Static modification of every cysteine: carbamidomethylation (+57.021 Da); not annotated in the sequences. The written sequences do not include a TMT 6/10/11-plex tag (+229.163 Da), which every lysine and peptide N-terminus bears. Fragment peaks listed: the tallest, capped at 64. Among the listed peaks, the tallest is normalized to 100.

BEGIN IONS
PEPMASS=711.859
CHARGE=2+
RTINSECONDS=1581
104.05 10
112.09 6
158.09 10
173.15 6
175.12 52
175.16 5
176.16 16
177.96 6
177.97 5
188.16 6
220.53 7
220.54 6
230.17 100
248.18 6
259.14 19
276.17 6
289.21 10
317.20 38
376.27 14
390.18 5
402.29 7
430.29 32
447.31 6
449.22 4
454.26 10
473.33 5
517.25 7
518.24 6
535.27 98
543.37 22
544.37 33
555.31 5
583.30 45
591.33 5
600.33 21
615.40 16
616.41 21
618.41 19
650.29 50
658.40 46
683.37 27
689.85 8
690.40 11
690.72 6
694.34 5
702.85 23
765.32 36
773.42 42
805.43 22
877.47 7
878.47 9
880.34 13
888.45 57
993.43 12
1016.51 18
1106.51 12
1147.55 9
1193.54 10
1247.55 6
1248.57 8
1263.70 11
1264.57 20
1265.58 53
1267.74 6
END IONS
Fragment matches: y1 (175.12), y2 (276.17), y4 (535.27), y5 (650.29), y6 (765.32), y7 (880.34), y8 (993.43), y9 (1106.51), b1 (317.20), b2 (430.29), b3 (543.37), b4 (658.40), b5 (773.42), b6 (888.45), b7 (1016.51), b8 (1147.55), y1-17 (158.09), y2-17 (259.14), y3-17 (390.18), y4-18 (517.25), y4-17 (518.24), a1 (289.21), a2 (402.29), precursor-18(2+) (702.85), immonium M (104.05), immonium R-17 (112.09), intact tag (230.17)
Top hit: SLIDDDQMTR
ID confidence: 0.99
Monoisotopic mass: 1421.7023 Da
Cleavages seen: 9 of 9
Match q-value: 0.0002
Neutral mass: 1421.703 Da
Order taken from the database: none

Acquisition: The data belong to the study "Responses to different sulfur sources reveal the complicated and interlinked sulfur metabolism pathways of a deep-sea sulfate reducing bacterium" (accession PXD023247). In terms of species, the sample is from Oceanidesulfovibrio marinus. Cells lysed by sonication in 8 M urea; reduced, alkylated, trypsin digested; TMT labelled, pooled; high-pH reverse-phase fractionation; nanoLC-MS/MS on Q Exactive Plus, NSI positive mode, data-dependent acquisition. Sample conditions: run type: fraction series; strain: CS1; material: cells. Cleaved with trypsin. Acquired on Q Exactive Plus with HCD.